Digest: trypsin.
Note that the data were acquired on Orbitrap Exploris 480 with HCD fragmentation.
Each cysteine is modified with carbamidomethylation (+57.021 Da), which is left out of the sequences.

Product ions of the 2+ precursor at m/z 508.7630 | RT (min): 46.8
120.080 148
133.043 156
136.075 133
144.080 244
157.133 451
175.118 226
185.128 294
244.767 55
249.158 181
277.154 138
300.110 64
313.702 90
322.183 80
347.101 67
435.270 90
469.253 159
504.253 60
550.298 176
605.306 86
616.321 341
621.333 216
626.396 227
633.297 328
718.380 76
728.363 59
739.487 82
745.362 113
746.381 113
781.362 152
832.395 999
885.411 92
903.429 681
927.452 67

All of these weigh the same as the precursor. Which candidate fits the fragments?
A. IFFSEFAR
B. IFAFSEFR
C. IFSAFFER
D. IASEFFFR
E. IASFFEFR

IASEFFFR, listed as D. Matched b and y ions by option: 2 for A, 3 for B, 2 for C, 8 for D and 6 for E.

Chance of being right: 99%
Annotation:
- y1, 175.118
- y2, 322.183
- y3, 469.253
- y4, 616.321
- y5, 745.362
- y6, 832.395
- y7, 903.429
- b2, 185.128
- a2, 157.133
- immonium F, 120.080